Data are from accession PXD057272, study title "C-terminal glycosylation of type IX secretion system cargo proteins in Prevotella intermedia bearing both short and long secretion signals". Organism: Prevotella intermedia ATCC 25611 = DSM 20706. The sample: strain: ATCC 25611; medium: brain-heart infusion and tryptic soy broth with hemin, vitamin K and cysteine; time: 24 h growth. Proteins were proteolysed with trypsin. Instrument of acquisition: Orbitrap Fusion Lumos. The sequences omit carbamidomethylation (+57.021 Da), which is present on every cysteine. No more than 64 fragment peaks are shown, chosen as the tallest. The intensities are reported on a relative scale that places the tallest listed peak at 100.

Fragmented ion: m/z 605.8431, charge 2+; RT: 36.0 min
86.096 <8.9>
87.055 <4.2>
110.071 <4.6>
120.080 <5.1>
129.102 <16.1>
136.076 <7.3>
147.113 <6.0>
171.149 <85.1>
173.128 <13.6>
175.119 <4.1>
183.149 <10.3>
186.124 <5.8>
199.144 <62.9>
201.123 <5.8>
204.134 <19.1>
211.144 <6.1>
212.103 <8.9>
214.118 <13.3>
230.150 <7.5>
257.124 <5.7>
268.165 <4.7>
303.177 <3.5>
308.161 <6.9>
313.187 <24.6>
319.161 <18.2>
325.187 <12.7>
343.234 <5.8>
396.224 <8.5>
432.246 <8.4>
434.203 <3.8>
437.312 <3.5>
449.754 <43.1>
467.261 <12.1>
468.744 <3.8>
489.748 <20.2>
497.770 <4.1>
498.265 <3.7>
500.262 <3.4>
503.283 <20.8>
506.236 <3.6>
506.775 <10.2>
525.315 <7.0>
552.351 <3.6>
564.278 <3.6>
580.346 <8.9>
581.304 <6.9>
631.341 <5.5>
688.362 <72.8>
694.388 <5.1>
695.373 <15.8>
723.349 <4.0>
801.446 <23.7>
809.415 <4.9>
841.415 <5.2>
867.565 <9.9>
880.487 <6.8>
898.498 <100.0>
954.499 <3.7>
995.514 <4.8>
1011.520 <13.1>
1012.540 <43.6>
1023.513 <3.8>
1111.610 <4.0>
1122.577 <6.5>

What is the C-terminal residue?
Lysine, symbol K.

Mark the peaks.
imm. L/I (86.096), imm. N (87.055), y1-18 (129.102), y1 (147.113), a2 (171.149), int. PL-28 (183.149), y2-18 (186.124), b2 (199.144), y2 (204.134), int. PL (211.144), int. NP (212.103), int. VN (214.118), int. GQA (257.124), int. PLG (268.165), b3 (313.187), y3 (319.161), int. NPL (325.187), int. PLGQ (396.224), y4 (432.246), y9^2 (449.754), int. PLGQA (467.261), y10-18^2 (497.770), y10-17^2 (498.265), y5 (503.283), y10^2 (506.775), a6 (552.351), b6 (580.346), y6 (631.341), y7 (688.362), y8 (801.446), y9-18 (880.487), y9 (898.498), y10-17 (995.514), y10 (1012.540), y11 (1111.610)

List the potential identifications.
1. VVNPLGQAIDGK - 99%